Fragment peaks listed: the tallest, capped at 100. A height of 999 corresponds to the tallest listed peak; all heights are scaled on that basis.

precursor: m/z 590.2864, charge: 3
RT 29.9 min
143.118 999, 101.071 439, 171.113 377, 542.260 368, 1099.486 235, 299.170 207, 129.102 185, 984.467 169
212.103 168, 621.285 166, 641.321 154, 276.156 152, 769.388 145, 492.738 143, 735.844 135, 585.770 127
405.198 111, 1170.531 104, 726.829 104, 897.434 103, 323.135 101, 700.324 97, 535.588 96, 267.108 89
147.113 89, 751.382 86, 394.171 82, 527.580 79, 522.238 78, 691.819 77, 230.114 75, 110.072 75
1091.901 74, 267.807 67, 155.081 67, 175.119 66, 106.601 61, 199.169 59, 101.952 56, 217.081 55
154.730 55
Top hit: GLQAGTAADSQQVHEEK (confidence 99%)
Monoisotopic mass: 1767.8388 Da | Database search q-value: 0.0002 | Protein match: Fanconi anemia group D2 protein homolog (Fancd2, Q80V62) | Order not shown by the fragments: G1-L2, G5-T6
Labelled peaks: 101.071 = imm. Q | 110.072 = imm. H | 129.102 = y1-H2O | 143.118 = a2 | 147.113 = y1 | 171.113 = b2 | 212.103 = int. AGT-H2O | 230.114 = int. AGT | 267.108 = int. HE | 276.156 = y2 | 299.170 = b3 | 405.198 = y3 | 492.738 = y8²⁺ | 542.260 = y4 | 585.770 = y10²⁺ | 621.285 = y11²⁺ | 641.321 = y5 | 691.819 = y13-NH3²⁺ | 700.324 = y13²⁺ | 726.829 = y14-H2O²⁺ | 735.844 = y14²⁺ | 751.382 = y6-H2O | 769.388 = y6 | 897.434 = y7 | 984.467 = y8 | 1099.486 = y9 | 1170.531 = y10

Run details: The sample under study is from Mus musculus. Conditions of this sample: strain: E14 mouse embryonic stem cells; material: cell lysate; genotype: stable expression of human PADI4; extract: cyclic peptide pull-down. The proteins underwent trypsin digestion. Fragmentation was carried out by HCD, with Q Exactive as the instrument.